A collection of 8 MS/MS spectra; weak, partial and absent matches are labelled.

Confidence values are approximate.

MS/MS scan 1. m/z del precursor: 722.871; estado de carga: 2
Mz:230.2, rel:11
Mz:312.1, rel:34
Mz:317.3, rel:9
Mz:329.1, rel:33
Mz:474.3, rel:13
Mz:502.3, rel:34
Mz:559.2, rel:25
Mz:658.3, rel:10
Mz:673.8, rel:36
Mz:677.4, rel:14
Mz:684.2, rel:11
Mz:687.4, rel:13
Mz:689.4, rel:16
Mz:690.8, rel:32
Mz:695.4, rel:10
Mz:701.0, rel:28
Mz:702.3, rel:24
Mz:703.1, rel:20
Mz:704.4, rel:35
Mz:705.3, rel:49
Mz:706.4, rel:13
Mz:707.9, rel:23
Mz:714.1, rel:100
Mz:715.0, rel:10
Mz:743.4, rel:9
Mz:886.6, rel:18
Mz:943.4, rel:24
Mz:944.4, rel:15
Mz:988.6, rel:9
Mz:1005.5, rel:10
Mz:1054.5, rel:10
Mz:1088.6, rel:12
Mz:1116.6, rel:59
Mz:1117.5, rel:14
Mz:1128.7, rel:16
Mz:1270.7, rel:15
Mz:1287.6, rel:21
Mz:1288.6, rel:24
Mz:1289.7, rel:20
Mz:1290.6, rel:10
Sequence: [TMT6plex]-SGQGPSSTGQPGR (prob. 99%)
Observed mass: 1443.727 Da
Assignments:
precursor-18^2 714.1
b(10) 1116.6
y(3)-17 312.1
b(3) 502.3
y(3) 329.1
b(4) 559.2
y(7) 702.3
y(10) 943.4
y(9) 886.6
y(12) 1128.7
y(10)+i 944.4
b(12) 1270.7
b(10)+i 1117.5
a(3) 474.3
a(10) 1088.6
y(11)-17 1054.5
b(9) 988.6
b(6) 743.4
b(1) 317.3

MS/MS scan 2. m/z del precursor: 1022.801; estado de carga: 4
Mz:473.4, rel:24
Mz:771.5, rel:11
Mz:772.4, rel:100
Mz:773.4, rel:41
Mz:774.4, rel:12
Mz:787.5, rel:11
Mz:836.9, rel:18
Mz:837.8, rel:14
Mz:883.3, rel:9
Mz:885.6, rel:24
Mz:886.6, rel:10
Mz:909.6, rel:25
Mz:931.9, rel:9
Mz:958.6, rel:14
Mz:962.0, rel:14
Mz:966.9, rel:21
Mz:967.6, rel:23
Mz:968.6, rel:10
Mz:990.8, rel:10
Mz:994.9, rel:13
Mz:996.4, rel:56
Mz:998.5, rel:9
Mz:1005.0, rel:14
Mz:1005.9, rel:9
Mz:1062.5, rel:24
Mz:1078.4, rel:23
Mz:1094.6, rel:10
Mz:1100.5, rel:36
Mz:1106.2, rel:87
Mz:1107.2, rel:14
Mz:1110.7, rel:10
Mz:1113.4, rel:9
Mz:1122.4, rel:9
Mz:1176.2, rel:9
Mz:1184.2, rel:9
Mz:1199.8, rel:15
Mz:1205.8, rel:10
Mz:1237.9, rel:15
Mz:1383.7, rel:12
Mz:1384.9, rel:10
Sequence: [TMT6plex]-M[Oxidation]LQMVLQGSVGTTVNQGPLEVAQVFLSEIPSDPK[TMT6plex] picked at isotope +1 (prob. 35%); or [TMT6plex]-MLQM[Oxidation]VLQGSVGTTVNQGPLEVAQVFLSEIPSDPK[TMT6plex] picked at isotope +1 (prob. 25%)
The site of the modification is ambiguous.
Observed mass: 4087.175 Da (M+1 peak)
Assignments for the first candidate:
y(5) 772.4
y(5)+i 773.4
b(19)^2 1100.5
y(6) 885.6
y(2) 473.4
y(18)^2 1078.4
b(21)-18^2 or a(9) 1205.8
y(6)+i 886.6

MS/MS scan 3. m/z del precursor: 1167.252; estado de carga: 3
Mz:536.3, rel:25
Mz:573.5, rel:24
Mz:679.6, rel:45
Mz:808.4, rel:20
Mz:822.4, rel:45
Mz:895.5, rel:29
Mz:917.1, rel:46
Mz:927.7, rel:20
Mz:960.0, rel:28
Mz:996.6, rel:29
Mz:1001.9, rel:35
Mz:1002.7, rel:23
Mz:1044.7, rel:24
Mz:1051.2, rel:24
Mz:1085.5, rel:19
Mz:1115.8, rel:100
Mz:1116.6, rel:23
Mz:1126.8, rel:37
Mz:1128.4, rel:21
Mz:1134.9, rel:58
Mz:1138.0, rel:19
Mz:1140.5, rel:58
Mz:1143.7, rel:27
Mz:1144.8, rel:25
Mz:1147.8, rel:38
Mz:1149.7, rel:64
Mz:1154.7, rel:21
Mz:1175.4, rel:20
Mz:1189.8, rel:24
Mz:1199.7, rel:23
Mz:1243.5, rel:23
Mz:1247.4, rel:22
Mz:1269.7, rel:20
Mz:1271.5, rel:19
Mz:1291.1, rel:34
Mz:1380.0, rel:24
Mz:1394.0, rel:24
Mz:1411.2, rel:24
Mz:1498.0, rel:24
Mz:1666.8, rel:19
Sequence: [TMT6plex]-ERTDVIQGDDVADAASEVEVSSTSETTTK[TMT6plex] picked at isotope +1 (prob. 90%)
Observed mass: 3498.734 Da (M+1 peak)
Assignments:
b(19)^2 1115.8
y(4) 679.6
b(13)^2 822.4
b(17)^2 1001.9
y(7) 996.6
y(6) 895.5
b(7)^2 536.3
b(18)^2 1051.2
b(25)^2 1411.2
y(12) 1498.0
b(21)-18^2 1199.7
y(20)^2 or b(8) 1128.4
y(10) 1269.7
y(5) 808.4

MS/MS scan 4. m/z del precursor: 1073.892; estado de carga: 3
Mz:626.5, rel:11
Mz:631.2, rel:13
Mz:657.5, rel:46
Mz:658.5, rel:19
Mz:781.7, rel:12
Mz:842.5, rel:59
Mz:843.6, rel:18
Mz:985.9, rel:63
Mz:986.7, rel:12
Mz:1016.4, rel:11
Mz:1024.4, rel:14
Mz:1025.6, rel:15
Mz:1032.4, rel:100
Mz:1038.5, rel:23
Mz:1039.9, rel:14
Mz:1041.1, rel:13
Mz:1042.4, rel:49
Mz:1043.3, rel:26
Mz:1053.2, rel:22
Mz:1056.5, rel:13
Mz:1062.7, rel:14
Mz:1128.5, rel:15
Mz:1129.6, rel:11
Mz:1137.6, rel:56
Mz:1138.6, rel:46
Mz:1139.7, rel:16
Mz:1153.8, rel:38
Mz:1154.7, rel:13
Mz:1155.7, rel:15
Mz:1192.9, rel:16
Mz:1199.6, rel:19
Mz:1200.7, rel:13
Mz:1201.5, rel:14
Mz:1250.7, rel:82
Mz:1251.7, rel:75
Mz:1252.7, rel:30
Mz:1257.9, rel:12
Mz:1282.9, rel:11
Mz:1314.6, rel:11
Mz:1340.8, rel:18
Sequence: [TMT6plex]-TEFTQGMILPTMN[Deamidated]GESVDPVGQPALK[TMT6plex] (prob. 85%)
Observed mass: 3218.654 Da
Assignments:
b(9) 1250.7
b(9)+i 1251.7
y(17)^2 985.9
y(6) 842.5
b(8) 1137.6
y(18)^2 1042.4
y(4) 657.5
b(8)+i 1138.6
y(9) 1153.8
y(10) 1252.7
y(4)+i 658.5
y(6)+i 843.6
y(21)^2 1192.9
b(7) 1024.4
y(9)+i 1154.7

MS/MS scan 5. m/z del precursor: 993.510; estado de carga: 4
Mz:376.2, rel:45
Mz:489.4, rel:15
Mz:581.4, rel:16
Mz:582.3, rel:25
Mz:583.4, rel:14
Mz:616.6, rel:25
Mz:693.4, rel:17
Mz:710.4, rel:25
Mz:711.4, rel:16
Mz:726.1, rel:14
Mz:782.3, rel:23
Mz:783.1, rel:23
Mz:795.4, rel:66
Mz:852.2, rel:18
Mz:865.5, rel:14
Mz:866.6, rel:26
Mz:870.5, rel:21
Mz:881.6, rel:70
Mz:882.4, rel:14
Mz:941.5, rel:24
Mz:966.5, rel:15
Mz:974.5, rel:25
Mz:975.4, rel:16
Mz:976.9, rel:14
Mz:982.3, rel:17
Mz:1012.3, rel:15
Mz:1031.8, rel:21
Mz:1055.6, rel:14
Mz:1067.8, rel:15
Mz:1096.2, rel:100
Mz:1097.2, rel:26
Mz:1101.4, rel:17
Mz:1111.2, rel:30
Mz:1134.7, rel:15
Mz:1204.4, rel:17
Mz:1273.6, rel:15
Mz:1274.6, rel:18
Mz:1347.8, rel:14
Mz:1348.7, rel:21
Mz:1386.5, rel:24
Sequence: [TMT6plex]-QSLQALAC[Carbamidomethyl]YADISVSEGSVPESADMDVVLESLK[TMT6plex] picked at isotope +1 (prob. 90%)
Observed mass: 3970.011 Da (M+1 peak)
Assignments:
b(19)-18^2 1096.2
y(14)^2 881.6
y(1) 376.2
y(19)^2 1111.2
y(16)^2 or b(16)-18^2 974.5
b(7) 941.5
b(6) 870.5
y(21)^2 1204.4
b(8) 1101.4
y(18)^2 1067.8
y(2) 489.4
b(17)^2 1012.3
b(11)^2 726.1
b(18)^2 1055.6

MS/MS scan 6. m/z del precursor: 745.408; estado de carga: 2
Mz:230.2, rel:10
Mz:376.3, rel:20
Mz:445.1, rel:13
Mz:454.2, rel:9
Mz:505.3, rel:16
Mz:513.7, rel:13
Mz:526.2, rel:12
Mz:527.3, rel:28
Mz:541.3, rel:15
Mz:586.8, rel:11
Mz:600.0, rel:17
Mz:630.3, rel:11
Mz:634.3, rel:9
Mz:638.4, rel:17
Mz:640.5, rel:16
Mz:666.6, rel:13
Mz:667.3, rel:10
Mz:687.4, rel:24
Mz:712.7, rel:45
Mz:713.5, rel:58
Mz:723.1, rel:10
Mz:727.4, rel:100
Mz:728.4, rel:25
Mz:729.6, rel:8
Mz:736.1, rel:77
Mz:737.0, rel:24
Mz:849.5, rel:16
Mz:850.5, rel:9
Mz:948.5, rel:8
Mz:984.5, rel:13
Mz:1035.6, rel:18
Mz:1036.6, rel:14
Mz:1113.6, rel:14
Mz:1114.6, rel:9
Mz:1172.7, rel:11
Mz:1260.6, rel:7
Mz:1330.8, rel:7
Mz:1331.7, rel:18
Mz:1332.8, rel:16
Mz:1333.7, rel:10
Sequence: [TMT6plex]-SHSVNTEEK[TMT6plex] picked at isotope +1 (prob. 99%)
Observed mass: 1488.801 Da (M+1 peak)
Assignments:
precursor-18^2 736.1
y(1) 376.3
y(7) 1035.6
y(2) 505.3
y(5) 849.5
b(4) 640.5
b(3) 541.3
y(7)+i 1036.6
b(8) 1113.6
b(7) 984.5
y(8)^2 586.8
y(8) 1172.7
y(5)+i 850.5
b(2) 454.2
b(8)+i 1114.6
y(3) 634.3
y(6) 948.5

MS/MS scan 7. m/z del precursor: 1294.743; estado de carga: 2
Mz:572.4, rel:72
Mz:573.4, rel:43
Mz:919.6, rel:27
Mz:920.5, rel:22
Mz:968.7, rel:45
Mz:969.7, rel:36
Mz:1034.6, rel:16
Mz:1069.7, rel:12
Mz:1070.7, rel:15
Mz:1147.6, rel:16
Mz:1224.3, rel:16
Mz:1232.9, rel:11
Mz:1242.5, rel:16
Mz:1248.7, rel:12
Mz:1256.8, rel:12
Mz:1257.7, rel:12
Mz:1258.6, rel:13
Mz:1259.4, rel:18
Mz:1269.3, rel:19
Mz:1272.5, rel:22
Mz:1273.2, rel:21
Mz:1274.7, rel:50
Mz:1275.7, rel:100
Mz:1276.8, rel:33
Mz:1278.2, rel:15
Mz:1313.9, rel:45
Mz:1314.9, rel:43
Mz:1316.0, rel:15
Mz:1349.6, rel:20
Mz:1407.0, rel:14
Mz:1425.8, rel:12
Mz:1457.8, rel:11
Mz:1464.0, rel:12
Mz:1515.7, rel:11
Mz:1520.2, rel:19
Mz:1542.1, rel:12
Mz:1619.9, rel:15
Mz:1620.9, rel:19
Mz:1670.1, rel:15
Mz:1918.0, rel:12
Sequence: [TMT6plex]-WIFQDN[Deamidated]LQPFTPSLVPVK[TMT6plex] (prob. 75%); or [TMT6plex]-WIFQ[Deamidated]DNLQPFTPSLVPVK[TMT6plex] (prob. 5%)
Observed mass: 2587.471 Da
Assignments for the first candidate:
b(8) 1275.7
y(3) 572.4
y(7) 968.7
y(10) 1313.9
y(10)+i 1314.9
y(7)+i 969.7
b(8)+i 1276.8
b(5) 919.6
b(11) 1620.9
b(7) 1147.6
b(6) 1034.6
y(13) 1670.1
b(8)-17 1258.6
b(14) 1918.0
b(8)-18 1257.7
y(8) 1069.7

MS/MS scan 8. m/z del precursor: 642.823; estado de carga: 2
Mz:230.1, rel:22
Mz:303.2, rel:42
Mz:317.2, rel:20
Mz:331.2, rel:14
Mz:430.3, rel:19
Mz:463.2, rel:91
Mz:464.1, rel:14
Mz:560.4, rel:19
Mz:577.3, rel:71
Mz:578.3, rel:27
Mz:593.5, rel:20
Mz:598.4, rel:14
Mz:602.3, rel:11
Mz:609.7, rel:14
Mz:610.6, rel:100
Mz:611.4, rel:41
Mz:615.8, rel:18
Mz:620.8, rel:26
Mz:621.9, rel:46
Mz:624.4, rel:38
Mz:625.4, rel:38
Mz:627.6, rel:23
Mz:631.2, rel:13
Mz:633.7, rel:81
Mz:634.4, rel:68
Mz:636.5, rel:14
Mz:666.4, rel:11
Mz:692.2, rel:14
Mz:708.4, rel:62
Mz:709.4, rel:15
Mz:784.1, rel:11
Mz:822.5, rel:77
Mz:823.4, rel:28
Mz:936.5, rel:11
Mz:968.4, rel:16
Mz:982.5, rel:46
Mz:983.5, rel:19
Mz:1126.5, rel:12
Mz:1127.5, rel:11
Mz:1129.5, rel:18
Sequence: [TMT6plex]-TVYN[Deamidated]NNSSR (prob. 95%); or [TMT6plex]-TVYNN[Deamidated]NSSR (prob. 5%)
The site of the modification is ambiguous.
Observed mass: 1283.631 Da
Assignments for the first candidate:
y(4) 463.2
precursor-18^2 633.7
b(5) 822.5
y(5) 577.3
b(4) 708.4
a(1) 303.2
b(5)+i 823.4
y(5)+i 578.3
b(3) 593.5
b(2) 430.3
y(5)-17 560.4
b(4)+i 709.4
y(6) 692.2
y(4)+i 464.1
b(1) 331.2
b(6) 936.5

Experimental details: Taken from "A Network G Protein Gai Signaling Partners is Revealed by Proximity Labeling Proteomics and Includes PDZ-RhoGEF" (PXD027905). In terms of species, the sample is from Homo sapiens. The peptides come from proteins digested with trypsin. Instrument = Orbitrap Fusion; fragmentation = CID. Low-resolution MS/MS; allow 0.5 m/z on fragment masses.